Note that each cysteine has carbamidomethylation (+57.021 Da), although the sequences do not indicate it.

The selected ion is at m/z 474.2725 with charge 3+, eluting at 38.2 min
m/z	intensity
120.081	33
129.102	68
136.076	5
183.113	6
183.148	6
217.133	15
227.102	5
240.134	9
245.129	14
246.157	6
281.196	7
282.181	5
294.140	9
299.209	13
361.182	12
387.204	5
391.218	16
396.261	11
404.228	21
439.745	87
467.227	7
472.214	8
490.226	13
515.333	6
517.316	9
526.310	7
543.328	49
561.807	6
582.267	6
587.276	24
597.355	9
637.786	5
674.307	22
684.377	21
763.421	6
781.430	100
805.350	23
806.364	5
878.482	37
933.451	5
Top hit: KAVPFPPSHRLTA
Assignment confidence: firm
Competing matches: none found
Modifications: none
Bond coverage: 5 of 12
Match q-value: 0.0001
From protein: Protein phosphatase 3 catalytic subunit alpha (PPP3CA, Q08209)
Position in protein: 19-31
Taxon: Homo sapiens
Observed mass: 1419.796 Da
Annotated peaks:
120.081: imm(F)
183.113: b2-NH3
217.133: internal-PF-CO
245.129: internal-PF
281.196: b3-H2O
282.181: b3-NH3
299.209: b3
391.218: y7++
396.261: b4
439.745: y8++
515.333: a5
543.328: b5
561.807: y10++
684.377: y6
763.421: y7-H2O
781.430: y7
878.482: y8
Apparently also in the isolation window: KQFLSETEKMSPEDRA (4+, m/z 474.73): y2 246.157, y3 361.182, b3 404.228, y4 490.226, b4 517.316, y5 587.276, y6 674.307, y7 805.350

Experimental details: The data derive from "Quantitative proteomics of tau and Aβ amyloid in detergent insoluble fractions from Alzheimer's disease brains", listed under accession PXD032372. The sample was prepared from Homo sapiens. Sample conditions: material: frontal cortex; clinical group: Alzheimer's disease. The digesting enzyme was Lys-N. Mass spectrometer: Orbitrap Eclipse. Fragmentation method: HCD.